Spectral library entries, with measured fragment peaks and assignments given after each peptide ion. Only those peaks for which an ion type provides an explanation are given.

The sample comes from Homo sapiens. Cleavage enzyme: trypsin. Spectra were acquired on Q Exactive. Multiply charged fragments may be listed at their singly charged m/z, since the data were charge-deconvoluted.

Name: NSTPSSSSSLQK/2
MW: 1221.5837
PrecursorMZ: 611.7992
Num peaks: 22
101.071 18 imm. Q
129.103 47 y1-18
130.086 16 y1-17
147.113 22 y1
167.082 4 internal-PS-18
171.113 4 internal-TP-28
174.088 12 a2
184.072 11 b2-18
185.056 11 b2-17
185.093 7 internal-PS
199.108 7 internal-TP
202.083 52 b2
258.145 9 y2-17
275.171 6 y2
285.119 18 b3-18
303.130 6 b3
475.287 4 y4
649.353 8 y6
736.381 16 y7
823.416 23 y8
920.469 100 y9
1003.504 9 y10-18
How sure: 0.99

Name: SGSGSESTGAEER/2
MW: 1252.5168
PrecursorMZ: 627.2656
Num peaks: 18
102.055 19 imm. E
117.067 20 a2
141.066 25 internal-TG-18
145.061 57 b2
159.078 25 internal-TG
175.120 35 y1
214.083 41 b3-18
232.094 29 b3
271.105 14 b4-18
304.162 31 y2
433.203 8 y3
474.204 18 y9-18(2+)
561.262 49 y5
662.313 44 y6
749.343 100 y7
860.371 16 y8-18
878.379 29 y8
965.419 20 y9
How sure: 0.99

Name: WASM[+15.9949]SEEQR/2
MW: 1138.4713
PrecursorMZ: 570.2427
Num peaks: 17
101.071 15 imm. Q
102.056 30 imm. E
112.087 14 imm. R-17
159.092 100 imm. W
175.120 92 y1
230.130 38 a2
258.125 20 b2
303.178 36 y2
432.223 14 y3
630.283 11 y5-18
648.296 50 y5
731.333 15 y6-64
795.326 7 y6
818.365 87 y7-64
882.361 33 y7
889.402 44 y8-64
953.400 19 y8
How sure: 0.99